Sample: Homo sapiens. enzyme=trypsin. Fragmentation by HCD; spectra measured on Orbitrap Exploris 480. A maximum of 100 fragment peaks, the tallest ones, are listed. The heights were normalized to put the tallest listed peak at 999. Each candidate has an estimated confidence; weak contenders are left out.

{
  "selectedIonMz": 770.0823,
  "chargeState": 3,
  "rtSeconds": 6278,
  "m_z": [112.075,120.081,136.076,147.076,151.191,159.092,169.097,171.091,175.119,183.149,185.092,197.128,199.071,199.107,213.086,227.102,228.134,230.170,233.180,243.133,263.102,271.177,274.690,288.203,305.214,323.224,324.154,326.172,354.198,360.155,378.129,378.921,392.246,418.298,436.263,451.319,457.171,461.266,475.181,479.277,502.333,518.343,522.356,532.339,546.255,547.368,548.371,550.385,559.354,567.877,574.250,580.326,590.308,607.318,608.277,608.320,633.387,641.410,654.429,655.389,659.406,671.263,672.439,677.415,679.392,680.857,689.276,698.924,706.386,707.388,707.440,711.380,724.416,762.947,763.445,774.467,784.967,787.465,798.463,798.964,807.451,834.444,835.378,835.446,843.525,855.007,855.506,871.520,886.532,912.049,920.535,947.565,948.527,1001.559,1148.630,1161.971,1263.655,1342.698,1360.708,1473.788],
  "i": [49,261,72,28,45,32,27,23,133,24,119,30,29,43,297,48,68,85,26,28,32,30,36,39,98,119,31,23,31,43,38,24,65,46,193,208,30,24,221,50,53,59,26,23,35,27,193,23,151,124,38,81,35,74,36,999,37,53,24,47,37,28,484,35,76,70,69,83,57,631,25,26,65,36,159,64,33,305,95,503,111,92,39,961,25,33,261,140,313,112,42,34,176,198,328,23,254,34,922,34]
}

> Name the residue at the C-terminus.
Arginine, i.e. R.

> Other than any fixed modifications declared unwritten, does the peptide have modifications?
Yes. Present: a TMTpro tag on the N-terminus.

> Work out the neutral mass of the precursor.
The expression (m/z − 1.00728) × 3 evaluates to 2307.225 Da.

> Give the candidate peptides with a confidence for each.
(tmtpro)-SSEVQIPDFDVDLGTILR
Confidence: 99%

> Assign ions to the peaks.
120.081 imm(F); 175.119 y1; 185.092 internal PD-CO; 213.086 internal PD; 228.134 internal VQ; 263.102 internal DF; 271.177 y2-NH3; 288.203 y2; 305.214 tag ion; 326.172 internal IPD; 360.155 internal PDF; 378.129 internal DFD; 392.246 b1; 461.266 b2-H2O; 475.181 internal PDFD; 479.277 b2; 502.333 y4; 559.354 y5; 574.250 internal PDFDV; 580.326 a3; 590.308 b3-H2O; 608.320 b3; 654.429 y6-H2O; 672.439 y6; 679.392 a4; 680.857 y12²⁺; 689.276 internal PDFDVD; 707.388 b4; 787.465 y7; 807.451 a5; 835.446 b5; 886.532 y8; 920.535 a6; 948.527 b6; 1001.559 y9; 1148.630 y10; 1263.655 y11; 1342.698 y12-H2O; 1360.708 y12; 1473.788 y13

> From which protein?
Apolipoprotein B-100 (APOB, P04114), residues 1061 to 1078.